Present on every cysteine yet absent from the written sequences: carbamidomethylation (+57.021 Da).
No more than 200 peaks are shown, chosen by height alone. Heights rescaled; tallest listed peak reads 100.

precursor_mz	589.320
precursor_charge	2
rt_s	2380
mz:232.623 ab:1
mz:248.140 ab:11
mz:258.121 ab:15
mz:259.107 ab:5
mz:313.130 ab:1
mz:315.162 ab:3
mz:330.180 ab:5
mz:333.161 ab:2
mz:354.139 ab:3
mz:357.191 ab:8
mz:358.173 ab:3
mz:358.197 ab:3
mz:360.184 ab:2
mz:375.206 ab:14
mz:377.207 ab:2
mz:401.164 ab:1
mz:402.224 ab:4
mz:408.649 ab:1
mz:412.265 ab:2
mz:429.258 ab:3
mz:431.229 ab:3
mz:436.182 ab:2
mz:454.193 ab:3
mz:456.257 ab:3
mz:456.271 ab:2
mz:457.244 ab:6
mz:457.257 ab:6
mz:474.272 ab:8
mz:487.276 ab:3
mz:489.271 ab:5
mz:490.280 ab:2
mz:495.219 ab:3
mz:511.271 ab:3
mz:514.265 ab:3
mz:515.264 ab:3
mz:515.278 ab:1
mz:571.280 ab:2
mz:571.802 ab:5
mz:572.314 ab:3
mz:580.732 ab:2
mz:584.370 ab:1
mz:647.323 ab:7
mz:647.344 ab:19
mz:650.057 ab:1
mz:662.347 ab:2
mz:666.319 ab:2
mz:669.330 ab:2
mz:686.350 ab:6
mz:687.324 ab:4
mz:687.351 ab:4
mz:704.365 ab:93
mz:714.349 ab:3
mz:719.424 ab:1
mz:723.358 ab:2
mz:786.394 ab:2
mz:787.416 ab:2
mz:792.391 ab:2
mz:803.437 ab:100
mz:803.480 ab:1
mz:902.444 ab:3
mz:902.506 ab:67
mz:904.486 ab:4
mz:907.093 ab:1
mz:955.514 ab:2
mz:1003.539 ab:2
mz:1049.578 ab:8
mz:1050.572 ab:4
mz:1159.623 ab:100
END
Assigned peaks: 803.437 is y8; 704.365 is y7; 902.506 is y9; 647.344 is y6; 258.121 is b2-H2O; 375.206 is b3; 248.140 is a2; 1049.578 is y10; 357.191 is b3-H2O; 474.272 is b4; 457.244 is b4-NH3; 686.350 is y7-H2O; 489.271 is y4; 259.107 is b2-NH3; 1050.572 is y10 isotope; 402.224 is y8^2+; 687.351 is y7-H2O isotope; 572.314 is y5-H2O; 514.265 is b5-NH3; 358.173 is b3-NH3; 358.197 is b3-H2O isotope; 456.257 is b4-H2O; 1003.539 is b10; 571.280 is b6-NH3; 786.394 is b8-NH3
Interpretation: QFVVGGTNSIR - very high, 99%
Share of listed intensity explained: 66%; Cleavages seen: 7 of 10; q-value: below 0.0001; Measured neutral mass: 1176.625 Da; Order not shown by the fragments: G6-T7, N8-I10

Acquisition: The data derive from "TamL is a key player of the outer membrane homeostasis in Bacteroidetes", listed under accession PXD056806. Material from Flavobacterium johnsoniae was analysed. Sample details: medium: CYE medium. The sample was digested using trypsin. Spectra from timsTOF Pro.